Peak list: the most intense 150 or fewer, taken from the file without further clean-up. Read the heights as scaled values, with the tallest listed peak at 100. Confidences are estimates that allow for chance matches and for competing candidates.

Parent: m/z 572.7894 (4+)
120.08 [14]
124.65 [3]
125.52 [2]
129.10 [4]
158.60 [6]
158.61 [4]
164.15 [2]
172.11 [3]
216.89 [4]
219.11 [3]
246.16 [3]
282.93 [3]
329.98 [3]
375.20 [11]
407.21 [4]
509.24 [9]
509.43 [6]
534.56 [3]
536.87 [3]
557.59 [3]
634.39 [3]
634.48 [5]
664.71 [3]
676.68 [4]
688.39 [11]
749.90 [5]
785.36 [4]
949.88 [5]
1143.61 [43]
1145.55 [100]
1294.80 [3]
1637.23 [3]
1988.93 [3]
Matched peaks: y2 = 246.16, y3 = 375.20, y6 = 688.39, y17 3+ = 676.68, immonium F = 120.08
Proposed sequence: EMNEFIHKEQNSLSLLEAR
Est. probability: 0.35
Could also be: none close
Measured neutral mass: 2287.128 Da

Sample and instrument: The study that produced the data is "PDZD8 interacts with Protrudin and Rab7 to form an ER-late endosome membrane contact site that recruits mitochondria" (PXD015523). Species of origin: Homo sapiens. Sample details: strain: HCT116; material: cells; treatment: DSP crosslinking; extract: immunoprecipitation, on-bead tryptic digest. The proteins were cleaved with trypsin. Data were collected on Q Exactive Plus. Where isotope peaks gave a fragment's charge, it was converted to its singly charged m/z.